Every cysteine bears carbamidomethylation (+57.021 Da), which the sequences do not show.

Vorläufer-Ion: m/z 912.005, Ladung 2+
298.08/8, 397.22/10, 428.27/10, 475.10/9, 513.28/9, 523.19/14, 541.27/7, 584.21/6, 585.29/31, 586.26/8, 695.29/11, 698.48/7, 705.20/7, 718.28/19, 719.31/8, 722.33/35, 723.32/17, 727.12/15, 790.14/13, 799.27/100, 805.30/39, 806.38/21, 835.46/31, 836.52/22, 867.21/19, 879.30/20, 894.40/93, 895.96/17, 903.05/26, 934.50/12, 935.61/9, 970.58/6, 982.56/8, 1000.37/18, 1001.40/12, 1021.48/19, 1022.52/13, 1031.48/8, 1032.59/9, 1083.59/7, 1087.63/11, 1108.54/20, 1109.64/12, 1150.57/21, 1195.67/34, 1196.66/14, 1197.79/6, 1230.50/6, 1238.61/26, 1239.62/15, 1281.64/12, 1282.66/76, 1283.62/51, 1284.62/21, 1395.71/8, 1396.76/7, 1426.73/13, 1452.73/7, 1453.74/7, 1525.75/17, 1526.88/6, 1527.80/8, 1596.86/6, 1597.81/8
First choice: ILGSGISSSSVLHGMVFK(+4.03) (confidence 99%)
Elemental formula: C81H131[2H]4N21O24S; Cleavages seen: 13 of 17; Taxon: Homo sapiens; Order not fixed by the main ion series: G3-S4, G14-M15, F17-K18
Fragment annotation:
298.08/8 = y2, 397.22/10 = y3, 428.27/10 = b5, 475.10/9 = unassigned, 513.28/9 = a6, 523.19/14 = b6-H2O, 541.27/7 = b6, 584.21/6 = unassigned, 585.29/31 = y5, 586.26/8 = y5+i, 695.29/11 = unassigned, 698.48/7 = y13(2+), 705.20/7 = unassigned, 718.28/19 = unassigned, 719.31/8 = unassigned, 722.33/35 = y6, 723.32/17 = y6+i, 727.12/15 = y14(2+), 790.14/13 = unassigned, 799.27/100 = y16(2+), 805.30/39 = unassigned, 806.38/21 = unassigned, 835.46/31 = y7, 836.52/22 = y7+i, 867.21/19 = unassigned, 879.30/20 = unassigned, 894.40/93 = unassigned, 895.96/17 = unassigned, 903.05/26 = precursor-H2O(2+), 934.50/12 = y8, 935.61/9 = unassigned, 970.58/6 = b11-H2O, 982.56/8 = unassigned, 1000.37/18 = unassigned, 1001.40/12 = unassigned, 1021.48/19 = y9, 1022.52/13 = y9+i, 1031.48/8 = unassigned, 1032.59/9 = unassigned, 1083.59/7 = b12-H2O, 1087.63/11 = unassigned, 1108.54/20 = y10, 1109.64/12 = y10+i, 1150.57/21 = unassigned, 1195.67/34 = y11, 1196.66/14 = y11+i, 1197.79/6 = unassigned, 1230.50/6 = unassigned, 1238.61/26 = b13, 1239.62/15 = b13+i, 1281.64/12 = unassigned, 1282.66/76 = y12, 1283.62/51 = y12+i, 1284.62/21 = unassigned, 1395.71/8 = y13, 1396.76/7 = y13+i, 1426.73/13 = b15, 1452.73/7 = y14, 1453.74/7 = y14+i, 1525.75/17 = b16, 1526.88/6 = b16+i, 1527.80/8 = unassigned, 1596.86/6 = y16, 1597.81/8 = unassigned

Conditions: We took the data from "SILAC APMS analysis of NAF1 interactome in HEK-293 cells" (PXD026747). Species sampled: Homo sapiens. Experimental condition: strain: Flp-In T-REx 293; material: cells; time: 3 h induction. Proteolysis: trypsin. Run on LTQ Orbitrap Elite. Fragments were measured at unit resolution, so match them within 0.5 m/z.